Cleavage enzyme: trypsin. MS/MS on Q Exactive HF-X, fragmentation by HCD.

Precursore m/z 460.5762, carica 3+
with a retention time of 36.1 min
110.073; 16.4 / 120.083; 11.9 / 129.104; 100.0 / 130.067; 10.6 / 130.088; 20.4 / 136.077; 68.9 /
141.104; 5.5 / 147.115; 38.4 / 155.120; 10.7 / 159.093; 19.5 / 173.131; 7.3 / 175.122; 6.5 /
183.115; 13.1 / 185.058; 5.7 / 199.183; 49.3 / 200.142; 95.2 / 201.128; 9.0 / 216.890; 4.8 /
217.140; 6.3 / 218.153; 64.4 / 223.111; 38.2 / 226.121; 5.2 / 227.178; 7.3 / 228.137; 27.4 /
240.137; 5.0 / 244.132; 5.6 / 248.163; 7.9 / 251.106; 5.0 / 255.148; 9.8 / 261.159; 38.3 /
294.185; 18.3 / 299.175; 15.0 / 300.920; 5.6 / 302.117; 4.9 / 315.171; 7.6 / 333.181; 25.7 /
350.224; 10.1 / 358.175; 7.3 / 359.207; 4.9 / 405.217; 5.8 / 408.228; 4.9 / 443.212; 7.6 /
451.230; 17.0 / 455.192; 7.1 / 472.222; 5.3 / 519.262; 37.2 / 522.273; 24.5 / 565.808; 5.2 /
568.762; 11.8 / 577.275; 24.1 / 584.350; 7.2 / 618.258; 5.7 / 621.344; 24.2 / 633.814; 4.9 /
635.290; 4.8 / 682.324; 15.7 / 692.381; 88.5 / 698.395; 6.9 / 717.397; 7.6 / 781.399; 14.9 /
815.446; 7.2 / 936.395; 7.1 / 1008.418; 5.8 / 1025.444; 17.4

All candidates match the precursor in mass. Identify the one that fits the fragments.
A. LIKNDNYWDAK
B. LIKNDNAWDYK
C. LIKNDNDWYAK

Best fit: A

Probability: 0.99
What each peak is: 129.104 [y1-H2O], 130.088 [y1-NH3], 136.077 [imm(Y)], 147.115 [y1], 159.093 [imm(W)], 199.183 [a2], 200.142 [y2-H2O], 201.128 [y2-NH3], 218.153 [y2], 227.178 [b2], 315.171 [y3-H2O], 333.181 [y3], 358.175 [int. KND], 472.222 [int. KNDN], 519.262 [y4], 568.762 [y9-NH3 2+], 577.275 [y9 2+], 584.350 [b5], 633.814 [y10 2+], 682.324 [y5], 698.395 [b6], 1008.418 [y8-NH3], 1025.444 [y8]
Apparently also in the isolation window: NIAVYSPR, charge 2, m/z 460.26; its peaks: 175.122 [y1], 228.137 [b2], 299.175 [b3], 359.207 [y3], 522.273 [y4], 621.344 [y5], 692.381 [y6]